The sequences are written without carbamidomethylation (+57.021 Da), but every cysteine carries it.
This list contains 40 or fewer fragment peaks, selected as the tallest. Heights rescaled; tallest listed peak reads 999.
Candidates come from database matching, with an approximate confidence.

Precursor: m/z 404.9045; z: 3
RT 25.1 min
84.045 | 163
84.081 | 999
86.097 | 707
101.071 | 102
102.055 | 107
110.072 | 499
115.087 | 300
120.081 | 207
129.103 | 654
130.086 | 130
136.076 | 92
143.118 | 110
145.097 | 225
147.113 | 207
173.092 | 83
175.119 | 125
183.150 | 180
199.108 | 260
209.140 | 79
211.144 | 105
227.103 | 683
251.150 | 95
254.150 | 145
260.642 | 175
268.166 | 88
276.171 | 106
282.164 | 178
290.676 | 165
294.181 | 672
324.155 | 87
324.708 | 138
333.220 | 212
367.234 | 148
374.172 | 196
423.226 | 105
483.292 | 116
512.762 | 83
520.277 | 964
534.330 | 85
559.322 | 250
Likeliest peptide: KKPEPLPEFK (secure)
Modifications: none
Theoretical neutral mass: 1211.6914 Da
Precursor mass error: +0.2 ppm
Share of listed intensity explained: 71%
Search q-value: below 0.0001
Source protein: NADPH--cytochrome P450 reductase (POR, A0A8C4E776)
Protein positions: 49-58
Organism: Dicentrarchus labrax
Measured neutral mass: 1211.692 Da
Assigned peaks: 147.113 y(1), 294.181 y(2), 423.226 y(3), 520.277 y(4), 260.642 y(4)^2+, 129.103 b(2)^2+, 483.292 b(4), 290.676 b(5)^2+, 130.086 y(1)-17, 276.171 y(2)-18, 282.164 b(5)-17^2+, 183.150 int. PL-28, 199.108 int. PE-28, 211.144 int. PL, 227.103 int. PE, 324.155 int. PEP, 374.172 int. PEF, 84.045 immonium E-18, 84.081 immonium K-17, 86.097 immonium L/I, 102.055 immonium E, 120.081 immonium F

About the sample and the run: The material is from Dicentrarchus labrax. Sample conditions: material: liver; time: 85 days of feeding. The peptides come from proteins digested with trypsin. Which instrument? Q Exactive.